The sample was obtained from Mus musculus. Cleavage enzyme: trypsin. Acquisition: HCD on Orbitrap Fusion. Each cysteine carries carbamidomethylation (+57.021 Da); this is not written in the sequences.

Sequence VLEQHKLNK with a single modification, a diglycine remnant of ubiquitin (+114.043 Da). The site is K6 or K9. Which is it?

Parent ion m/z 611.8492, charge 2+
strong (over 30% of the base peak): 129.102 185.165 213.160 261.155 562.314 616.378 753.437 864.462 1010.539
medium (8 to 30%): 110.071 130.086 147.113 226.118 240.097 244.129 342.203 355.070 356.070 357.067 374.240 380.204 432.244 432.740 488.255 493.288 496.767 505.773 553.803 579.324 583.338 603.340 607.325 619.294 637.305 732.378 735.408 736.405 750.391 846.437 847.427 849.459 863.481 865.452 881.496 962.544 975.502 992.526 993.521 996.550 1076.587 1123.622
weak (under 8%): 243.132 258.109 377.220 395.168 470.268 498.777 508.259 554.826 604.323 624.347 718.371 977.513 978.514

The observation of y1 at 147.113, y3 at 374.240 and b6 at 849.459 is consistent with K6 and inconsistent with K9. The modification is placed on K6, which gives VLEQHK(gg)LNK.

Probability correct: 0.99
Interpreted peaks:
110.071	H immonium
129.102	y1-H2O
130.086	y1-NH3
147.113	y1
185.165	a2
213.160	b2
240.097	int EQ-H2O
243.132	int LE
244.129	y2-NH3
258.109	int EQ
261.155	y2
342.203	b3
374.240	y3
377.220	y5++
380.204	int HK(gg)
395.168	int EQH
432.740	y6-NH3++
493.288	int HK(gg)L
496.767	y7-H2O++
505.773	y7++
508.259	int QHK(gg)
553.803	y8-NH3++
562.314	y8++
579.324	a5
603.340	precursor-NH3++
607.325	b5
616.378	y4
637.305	int EQHK(gg)
736.405	y5-NH3
753.437	y5
849.459	b6
864.462	y6-NH3
881.496	y6
962.544	b7
992.526	y7-H2O
993.521	y7-NH3
1010.539	y7
1076.587	b8
1123.622	y8